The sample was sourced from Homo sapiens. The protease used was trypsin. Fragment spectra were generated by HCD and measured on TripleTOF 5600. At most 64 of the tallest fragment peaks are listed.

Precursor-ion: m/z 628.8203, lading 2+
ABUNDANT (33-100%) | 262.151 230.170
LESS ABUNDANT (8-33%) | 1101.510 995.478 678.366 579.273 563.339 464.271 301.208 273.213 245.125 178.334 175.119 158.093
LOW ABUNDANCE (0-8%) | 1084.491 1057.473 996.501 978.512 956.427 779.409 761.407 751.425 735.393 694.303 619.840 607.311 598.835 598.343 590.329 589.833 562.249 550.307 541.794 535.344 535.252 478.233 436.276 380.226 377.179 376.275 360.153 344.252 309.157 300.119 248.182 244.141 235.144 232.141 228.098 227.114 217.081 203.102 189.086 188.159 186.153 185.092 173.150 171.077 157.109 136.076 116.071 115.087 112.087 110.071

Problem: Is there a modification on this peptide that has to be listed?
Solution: Modified: yes (a TMT 6/10/11-plex tag on the N-terminus).

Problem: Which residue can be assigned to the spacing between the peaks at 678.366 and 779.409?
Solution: The step is 101.043; threonine (T) has residue mass 101.048 and matches it.

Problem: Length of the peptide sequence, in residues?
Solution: A total of 9 residues.

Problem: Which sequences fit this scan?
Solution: [+229.1629]-AYVDTTDSR (prob. 99%)

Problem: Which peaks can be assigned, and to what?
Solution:
175.119,y1
262.151,y2
377.179,y3
579.273,y5
694.303,y6
956.427,y8
301.208,b1
464.271,b2
563.339,b3
678.366,b4
779.409,b5
157.109,y1-H2O
158.093,y1-NH3
244.141,y2-H2O
245.125,y2-NH3
360.153,y3-NH3
562.249,y5-NH3
761.407,b5-H2O
273.213,a1
436.276,a2
535.344,a3
185.092,int. TT-H2O
189.086,int. DT-CO
203.102,int. TT
217.081,int. DT
112.087,R-NH3 immonium
136.076,Y immonium
230.170,whole tag

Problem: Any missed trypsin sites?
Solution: Missed cleavages: none.

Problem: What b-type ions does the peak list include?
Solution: b1, b2, b3, b4 and b5.